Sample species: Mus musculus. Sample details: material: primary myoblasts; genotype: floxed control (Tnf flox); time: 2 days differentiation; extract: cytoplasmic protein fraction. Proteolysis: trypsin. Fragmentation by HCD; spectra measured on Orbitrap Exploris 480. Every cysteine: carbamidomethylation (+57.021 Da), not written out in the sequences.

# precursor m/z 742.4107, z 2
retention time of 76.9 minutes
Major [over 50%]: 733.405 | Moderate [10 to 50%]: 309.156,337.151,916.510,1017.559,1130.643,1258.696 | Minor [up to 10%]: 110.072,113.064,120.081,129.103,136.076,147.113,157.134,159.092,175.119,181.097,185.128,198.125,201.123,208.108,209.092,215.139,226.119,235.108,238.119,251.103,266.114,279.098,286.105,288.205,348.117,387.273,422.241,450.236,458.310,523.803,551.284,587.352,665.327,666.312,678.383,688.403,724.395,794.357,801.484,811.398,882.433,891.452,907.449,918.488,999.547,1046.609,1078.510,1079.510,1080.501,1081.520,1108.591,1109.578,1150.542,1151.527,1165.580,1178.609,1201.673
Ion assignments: {"int AI-CO": 157.134, "y1": 175.119, "int AI": 185.128, "a2": 198.125, "b2-H2O": 208.108, "b2-NH3": 209.092, "int IT": 215.139, "b2": 226.119, "b3-NH3": 266.114, "y2": 288.205, "b4-NH3": 337.151, "y3": 387.273, "b5-NH3": 450.236, "y4": 458.310, "b6-NH3": 551.284, "y5": 587.352, "b7-H2O": 665.327, "b7-NH3": 666.312, "y13²⁺": 678.383, "y6": 688.403, "parent-H2O²⁺": 733.405, "y7": 801.484, "y8": 916.510, "y9-H2O": 999.547, "y9": 1017.559, "y10": 1130.643, "b12-H2O": 1178.609, "y11": 1201.673, "y12": 1258.696}
Possible peptides:
1. QPGAITDLTEAVLR | almost certain
Modifications: none
Molecular formula: C64H110N18O22
Calculated mass: 1482.8042 Da
Error: +1.8 ppm
Explained intensity: 74%
Cleavages seen: 13 of 13
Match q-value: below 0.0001
Protein: Microtubule-associated protein (Map4, A0A0G2JFH2)
Observed mass: 1482.807 Da
Order not fixed by the main ion series: none